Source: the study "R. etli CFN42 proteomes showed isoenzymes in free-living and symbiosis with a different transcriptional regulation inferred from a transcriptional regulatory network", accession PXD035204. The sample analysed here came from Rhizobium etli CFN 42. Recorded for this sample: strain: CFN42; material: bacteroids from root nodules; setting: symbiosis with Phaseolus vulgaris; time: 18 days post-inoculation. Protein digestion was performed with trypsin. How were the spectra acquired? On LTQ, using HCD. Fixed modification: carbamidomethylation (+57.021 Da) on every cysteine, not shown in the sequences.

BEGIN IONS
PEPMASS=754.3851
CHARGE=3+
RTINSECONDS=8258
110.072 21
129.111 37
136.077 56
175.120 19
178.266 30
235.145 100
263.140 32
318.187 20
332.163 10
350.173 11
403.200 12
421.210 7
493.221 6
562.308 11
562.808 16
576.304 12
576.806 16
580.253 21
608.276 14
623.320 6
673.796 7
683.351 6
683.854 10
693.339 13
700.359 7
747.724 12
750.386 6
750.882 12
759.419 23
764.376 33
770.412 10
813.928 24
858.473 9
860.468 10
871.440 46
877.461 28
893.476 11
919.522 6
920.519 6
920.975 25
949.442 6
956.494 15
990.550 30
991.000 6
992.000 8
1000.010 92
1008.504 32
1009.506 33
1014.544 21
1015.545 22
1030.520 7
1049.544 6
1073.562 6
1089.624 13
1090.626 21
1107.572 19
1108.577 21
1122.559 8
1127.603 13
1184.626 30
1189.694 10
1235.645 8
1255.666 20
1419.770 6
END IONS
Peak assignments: y1 +R = 175.120 | y4 +SAC = 493.221 | y5 +S = 580.253 | y6 +I = 693.339 | y7 +A = 764.376 | y8 +I = 877.461 | y9 +L = 990.550 | y10 +H = 1127.603 | y11 +G = 1184.626 | y12 +A = 1255.666 | y15^2+ +GNL = 770.412 | y16^2+ +S = 813.928 | y17^2+ +D = 871.440 | y18^2+ +V = 920.975 | y19^2+ +A = 956.494 | y20^2+ +S = 1000.010 | y21^2+ +V = 1049.544 | b2 +YV = 263.140 | b3 +S = 350.173 | b4 +A = 421.210 | y20-H2O^2+ = 991.000 | b3-H2O = 332.163 | b4-H2O = 403.200 | a2 = 235.145 | imm. H = 110.072 | imm. Y = 136.077
First choice: YVSAVDSGNLAGHLIAISSACR (confident, 99%)
PTMs: only the fixed ones
Mass error: +2.9 ppm
Bonds covered: 17 of 21
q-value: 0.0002
Source protein: Beta-1,2-glucan production associated transmembrane protein (ndvB, Q2K345)
Protein positions: 1085-1106
Neutral mass: 2260.133 Da
Residues the ladder does not order: G8-L10, S19-C21
Likely co-fragmented peptide: RFNIIDTPGHVDFTIEVER, charge 3, m/z 753.39; its peaks: b6 = 759.419 | b7 = 860.468 | y7 = 893.476 | y8 = 1008.504 | b9 = 1014.544 | y9 = 1107.572